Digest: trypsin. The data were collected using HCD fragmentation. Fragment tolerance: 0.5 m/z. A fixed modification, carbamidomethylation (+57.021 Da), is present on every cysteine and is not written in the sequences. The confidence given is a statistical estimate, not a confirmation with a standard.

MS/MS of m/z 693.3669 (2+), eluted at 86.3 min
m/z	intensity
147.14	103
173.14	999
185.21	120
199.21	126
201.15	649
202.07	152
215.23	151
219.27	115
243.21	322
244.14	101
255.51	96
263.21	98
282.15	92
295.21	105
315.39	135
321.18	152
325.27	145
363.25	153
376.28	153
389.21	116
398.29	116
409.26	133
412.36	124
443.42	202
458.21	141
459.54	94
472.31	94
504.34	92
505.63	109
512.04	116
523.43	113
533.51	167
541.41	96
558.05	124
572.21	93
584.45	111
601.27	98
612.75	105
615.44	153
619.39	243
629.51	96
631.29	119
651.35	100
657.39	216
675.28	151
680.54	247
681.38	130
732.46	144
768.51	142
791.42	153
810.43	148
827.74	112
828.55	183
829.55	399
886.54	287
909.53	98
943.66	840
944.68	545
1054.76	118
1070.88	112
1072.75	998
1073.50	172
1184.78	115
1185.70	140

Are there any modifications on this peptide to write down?
None.

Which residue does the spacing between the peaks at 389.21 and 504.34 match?
With a residue mass of 115.03, aspartate (D) matches the gap of 115.13.

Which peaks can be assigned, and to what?
mz,ion
173.14,a2
1072.75,y10
943.66,y9
201.15,b2
944.68,y9 13C
829.55,y7
886.54,y8
619.39,y5
443.42,b4
732.46,y6
1185.70,y11
389.21,y3
472.31,a5 or y9(2+)
504.34,y4

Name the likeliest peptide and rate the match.
  SLIEGGPLDDLTR [very strong, 99%]

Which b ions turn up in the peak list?
b2 and b4.